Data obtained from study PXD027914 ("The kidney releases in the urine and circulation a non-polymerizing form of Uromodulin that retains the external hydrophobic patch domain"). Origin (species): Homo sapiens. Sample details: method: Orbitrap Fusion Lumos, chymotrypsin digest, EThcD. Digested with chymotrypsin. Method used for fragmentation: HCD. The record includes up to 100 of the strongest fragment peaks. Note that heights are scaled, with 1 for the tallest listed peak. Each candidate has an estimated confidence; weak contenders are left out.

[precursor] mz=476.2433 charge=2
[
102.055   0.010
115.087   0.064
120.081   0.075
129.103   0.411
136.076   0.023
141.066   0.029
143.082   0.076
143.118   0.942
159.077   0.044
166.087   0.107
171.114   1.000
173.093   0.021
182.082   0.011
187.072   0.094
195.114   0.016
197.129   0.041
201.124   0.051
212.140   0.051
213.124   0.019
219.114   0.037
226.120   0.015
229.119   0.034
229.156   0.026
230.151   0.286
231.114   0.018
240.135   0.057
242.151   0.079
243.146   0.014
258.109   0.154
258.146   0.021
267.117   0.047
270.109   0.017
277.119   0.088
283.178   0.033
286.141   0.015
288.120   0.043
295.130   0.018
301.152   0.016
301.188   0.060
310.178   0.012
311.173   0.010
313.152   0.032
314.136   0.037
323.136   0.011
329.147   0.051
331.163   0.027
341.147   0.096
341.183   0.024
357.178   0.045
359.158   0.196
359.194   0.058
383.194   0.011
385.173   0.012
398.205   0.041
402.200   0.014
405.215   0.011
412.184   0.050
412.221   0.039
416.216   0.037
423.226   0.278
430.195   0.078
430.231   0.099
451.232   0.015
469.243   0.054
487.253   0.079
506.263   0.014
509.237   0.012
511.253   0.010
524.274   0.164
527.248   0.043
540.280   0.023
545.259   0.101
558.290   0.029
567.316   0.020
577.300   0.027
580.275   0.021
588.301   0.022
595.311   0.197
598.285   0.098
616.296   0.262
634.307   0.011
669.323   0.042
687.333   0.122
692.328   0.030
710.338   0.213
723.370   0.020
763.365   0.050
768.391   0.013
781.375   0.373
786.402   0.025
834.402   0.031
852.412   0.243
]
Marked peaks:
ion	m/z
y1	166.087
y2	295.130
y3	423.226
y5	595.311
y6	723.370
b2	229.119
b3	357.178
b7	786.402
y2-H2O	277.119
y3-H2O	405.215
y5-H2O	577.300
b5-H2O	511.253
b7-H2O	768.391
a1	102.055
a2	201.124
Imm-F	120.081
Rank 1: EVQTAKEF
Assignment confidence: 70%
Next best: GLADSVKDF (confidence 10%); EVQATKEF (confidence 10%)
Measured neutral mass: 950.472 Da